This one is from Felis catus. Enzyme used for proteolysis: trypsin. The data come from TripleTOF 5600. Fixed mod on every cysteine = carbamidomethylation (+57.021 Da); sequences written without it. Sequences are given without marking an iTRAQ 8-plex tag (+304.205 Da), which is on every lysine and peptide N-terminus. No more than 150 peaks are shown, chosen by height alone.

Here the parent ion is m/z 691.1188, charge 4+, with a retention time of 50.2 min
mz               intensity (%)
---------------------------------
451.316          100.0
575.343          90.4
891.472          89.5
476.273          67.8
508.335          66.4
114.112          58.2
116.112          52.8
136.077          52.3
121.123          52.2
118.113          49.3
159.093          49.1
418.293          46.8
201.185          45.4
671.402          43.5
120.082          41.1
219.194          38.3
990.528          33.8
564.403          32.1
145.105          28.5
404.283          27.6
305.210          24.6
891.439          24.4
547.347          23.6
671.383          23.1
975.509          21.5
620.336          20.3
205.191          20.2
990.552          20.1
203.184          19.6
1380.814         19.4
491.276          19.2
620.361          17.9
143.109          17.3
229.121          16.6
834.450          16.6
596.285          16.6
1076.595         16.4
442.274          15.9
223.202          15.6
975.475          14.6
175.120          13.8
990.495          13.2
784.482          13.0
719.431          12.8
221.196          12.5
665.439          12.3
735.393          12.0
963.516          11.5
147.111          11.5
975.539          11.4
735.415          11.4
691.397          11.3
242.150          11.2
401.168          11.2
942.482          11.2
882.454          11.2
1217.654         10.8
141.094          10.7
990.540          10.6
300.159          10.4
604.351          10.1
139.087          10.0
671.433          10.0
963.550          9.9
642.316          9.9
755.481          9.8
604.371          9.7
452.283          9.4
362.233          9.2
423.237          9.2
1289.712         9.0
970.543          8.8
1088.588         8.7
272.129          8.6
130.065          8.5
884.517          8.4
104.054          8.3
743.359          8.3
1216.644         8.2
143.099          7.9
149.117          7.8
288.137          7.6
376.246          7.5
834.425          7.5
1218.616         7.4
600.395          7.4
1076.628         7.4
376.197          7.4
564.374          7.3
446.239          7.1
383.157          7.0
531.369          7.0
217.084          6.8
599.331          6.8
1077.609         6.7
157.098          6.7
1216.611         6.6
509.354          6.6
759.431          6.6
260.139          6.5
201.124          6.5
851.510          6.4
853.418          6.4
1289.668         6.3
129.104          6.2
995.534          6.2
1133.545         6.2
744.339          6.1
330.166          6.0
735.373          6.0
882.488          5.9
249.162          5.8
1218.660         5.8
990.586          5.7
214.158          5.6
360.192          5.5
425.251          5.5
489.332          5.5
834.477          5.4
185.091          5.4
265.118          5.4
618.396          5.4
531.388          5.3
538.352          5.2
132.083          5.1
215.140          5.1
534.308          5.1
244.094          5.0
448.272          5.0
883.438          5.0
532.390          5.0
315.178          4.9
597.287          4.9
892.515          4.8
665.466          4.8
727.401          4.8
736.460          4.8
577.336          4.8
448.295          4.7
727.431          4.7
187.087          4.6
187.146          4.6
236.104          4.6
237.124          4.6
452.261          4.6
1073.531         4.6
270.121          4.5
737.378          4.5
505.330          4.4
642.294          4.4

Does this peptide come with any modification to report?
Negative.

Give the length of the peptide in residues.
Peptide length = 19 residues.

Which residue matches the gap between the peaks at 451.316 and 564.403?
The match is leucine or isoleucine (L/I): gap 113.087, residue mass 113.084.

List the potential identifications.
* GNVPSSELQIYTWMDATLK	99%

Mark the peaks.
[(451.32, "y1+"), (564.40, "y2+"), (665.44, "y3+"), (851.51, "y5+"), (362.23, "b1+"), (476.27, "b2+"), (575.34, "b3+"), (759.43, "b5+"), (975.51, "b7+"), (1088.59, "b8+"), (1216.64, "b9+"), (834.48, "y5-NH3+"), (547.35, "a3+"), (330.17, "SEL internal"), (401.17, "PSSE internal"), (104.05, "imm(M)"), (136.08, "imm(Y)"), (159.09, "imm(W)"), (305.21, "tag ion"), (114.11, "reporter"), (116.11, "reporter"), (118.11, "reporter"), (121.12, "reporter"), (1217.65, "b9+ isotope"), (1218.66, "b9+ 2nd isotope")]